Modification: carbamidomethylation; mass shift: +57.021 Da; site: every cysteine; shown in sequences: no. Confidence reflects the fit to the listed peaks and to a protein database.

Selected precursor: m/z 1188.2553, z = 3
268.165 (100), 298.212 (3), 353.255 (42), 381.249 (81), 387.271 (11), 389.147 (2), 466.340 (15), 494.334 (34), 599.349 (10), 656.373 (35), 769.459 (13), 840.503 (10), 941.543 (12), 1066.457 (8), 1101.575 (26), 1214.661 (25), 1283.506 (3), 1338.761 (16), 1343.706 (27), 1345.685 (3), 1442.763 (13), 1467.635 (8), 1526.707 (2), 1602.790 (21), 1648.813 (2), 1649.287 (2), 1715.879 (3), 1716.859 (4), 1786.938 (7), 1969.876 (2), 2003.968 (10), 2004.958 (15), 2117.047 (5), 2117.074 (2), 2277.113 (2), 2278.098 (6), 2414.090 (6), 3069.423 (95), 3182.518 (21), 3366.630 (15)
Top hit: PVAILPDVSEQHCIGCALCVEICTALGPDVLR
Match confidence: 98%
Modified residues: only the fixed ones
Precursor error: -0.3 ppm
Matched intensity: 91%
Taxon: Nitrososphaera viennensis
Observed mass: 3561.744 Da
Peak annotations:
387.27 → y3
599.35 → y5
656.37 → y6
769.46 → y7
840.50 → y8
941.54 → y9
1101.58 → y10
1214.66 → y11
1343.71 → y12
1442.76 → y13
1602.79 → y14
1715.88 → y15
1786.94 → y16
2003.97 → y18
2117.05 → y19
2277.11 → y20
3069.42 → y27
3182.52 → y28
3366.63 → y30
268.17 → b3
381.25 → b4
494.33 → b5
1526.71 → y27-NH3^2+
353.26 → a4
466.34 → a5
298.21 → int AIL
389.15 → int CVE
2004.96 → y18 iso1

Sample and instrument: Organism(s): Nitrososphaera viennensis EN76. Sample conditions: strain: EN76; material: cells; treatment: copper limitation (TETA chelator); time: 13 days; extract: TRIzol protein extract. The proteins had been digested by trypsin. Measured on Q Exactive Plus. The software merged each recognised isotope cluster into one peak at charge 1.